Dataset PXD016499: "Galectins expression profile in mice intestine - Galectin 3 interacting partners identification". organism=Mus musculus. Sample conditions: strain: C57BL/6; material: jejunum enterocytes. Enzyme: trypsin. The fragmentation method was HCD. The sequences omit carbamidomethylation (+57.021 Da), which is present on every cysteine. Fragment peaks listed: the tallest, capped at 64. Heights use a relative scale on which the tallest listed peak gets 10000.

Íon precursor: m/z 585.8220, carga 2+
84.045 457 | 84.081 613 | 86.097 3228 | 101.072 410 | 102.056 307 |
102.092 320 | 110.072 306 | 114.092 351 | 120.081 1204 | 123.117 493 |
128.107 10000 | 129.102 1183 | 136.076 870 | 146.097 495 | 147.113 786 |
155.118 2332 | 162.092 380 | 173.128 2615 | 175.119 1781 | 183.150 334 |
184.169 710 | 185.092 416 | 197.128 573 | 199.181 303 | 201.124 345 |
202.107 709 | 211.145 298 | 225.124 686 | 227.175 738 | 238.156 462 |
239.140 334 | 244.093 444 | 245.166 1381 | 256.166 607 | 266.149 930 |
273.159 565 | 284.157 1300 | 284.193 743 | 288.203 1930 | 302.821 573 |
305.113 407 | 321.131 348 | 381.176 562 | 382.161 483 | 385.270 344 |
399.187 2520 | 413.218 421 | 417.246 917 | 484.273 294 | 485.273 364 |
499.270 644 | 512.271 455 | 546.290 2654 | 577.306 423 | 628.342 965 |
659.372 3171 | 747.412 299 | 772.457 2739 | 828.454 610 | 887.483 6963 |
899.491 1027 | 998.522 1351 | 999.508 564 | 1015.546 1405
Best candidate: (ac)-LQDLIEEIR
Probability: 0.80
Assignments:
imm(E-H2O) 84.045
imm(L/I) 86.097
imm(Q) 101.072
imm(E) 102.056
a1 128.107
y1 175.119
int(LI-CO) 199.181
int(LI) 227.175
int(QD) 244.093
a2 256.166
b2-H2O 266.149
b2 284.157
y2 288.203
b3-H2O 381.176
b3-NH3 382.161
b3 399.187
y3 417.246
y8-H2O++ 499.270
b4 512.271
y4 546.290
p-NH3++ 577.306
y5 659.372
y6 772.457
y7 887.483
y8-NH3 998.522
y8 1015.546